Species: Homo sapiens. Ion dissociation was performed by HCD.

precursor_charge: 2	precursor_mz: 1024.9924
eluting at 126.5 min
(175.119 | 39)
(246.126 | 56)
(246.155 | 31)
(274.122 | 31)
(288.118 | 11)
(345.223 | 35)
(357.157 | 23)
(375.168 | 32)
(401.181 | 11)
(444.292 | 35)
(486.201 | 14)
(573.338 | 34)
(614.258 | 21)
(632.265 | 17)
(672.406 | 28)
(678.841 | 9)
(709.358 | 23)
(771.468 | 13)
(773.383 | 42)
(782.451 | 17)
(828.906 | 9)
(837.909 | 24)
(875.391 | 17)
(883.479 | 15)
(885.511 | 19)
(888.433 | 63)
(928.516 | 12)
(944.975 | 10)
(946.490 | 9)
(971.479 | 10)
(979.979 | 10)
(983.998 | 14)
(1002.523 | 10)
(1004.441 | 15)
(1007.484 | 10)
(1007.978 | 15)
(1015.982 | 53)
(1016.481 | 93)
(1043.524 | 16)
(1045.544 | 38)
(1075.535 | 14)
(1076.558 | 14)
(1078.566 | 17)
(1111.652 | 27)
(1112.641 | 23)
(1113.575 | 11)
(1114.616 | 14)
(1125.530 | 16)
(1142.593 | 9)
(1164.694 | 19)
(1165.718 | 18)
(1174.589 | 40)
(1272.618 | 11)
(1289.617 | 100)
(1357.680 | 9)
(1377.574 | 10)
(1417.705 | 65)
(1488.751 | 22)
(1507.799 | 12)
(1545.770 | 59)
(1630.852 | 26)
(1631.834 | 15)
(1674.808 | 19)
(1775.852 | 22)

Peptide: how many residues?
18 amino acid residues.

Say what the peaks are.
[(175.119, "y1 +R"), (246.155, "y2 +A"), (345.223, "y3 +V"), (444.292, "y4 +V"), (573.338, "y5 +E"), (672.406, "y6 +V"), (771.468, "y7 +V"), (885.511, "y8 +N"), (1045.544, "y9 +C[Carbamidomethyl]"), (1174.589, "y10 +E"), (1289.617, "y11 +D"), (1417.705, "y12 +K"), (709.358, "y12++"), (1488.751, "y13 +A"), (1545.770, "y14 +G"), (773.383, "y14++"), (1674.808, "y15 +E"), (837.909, "y15++"), (1775.852, "y16 +T"), (888.433, "y16++"), (944.975, "y17++ +L"), (274.122, "b2 +C[Carbamidomethyl]L"), (375.168, "b3 +T"), (632.265, "b6 +EGA"), (875.391, "b8 +KD"), (1004.441, "b9 +E"), (1377.574, "b12 +C[Carbamidomethyl]NV"), (828.906, "y15-H2O++"), (357.157, "b3-H2O"), (486.201, "b4-H2O"), (614.258, "b6-H2O"), (246.126, "a2"), (1015.982, "precursor-H2O++"), (1016.481, "precursor-NH3++"), (288.118, "internal-TEG")]

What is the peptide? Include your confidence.
C[Carbamidomethyl]LTEGAKDEC[Carbamidomethyl]NVVEVVAR [confident, 99%]

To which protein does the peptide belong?
Nucleoplasmin-3 (NPM3, O75607), residues 70 to 87.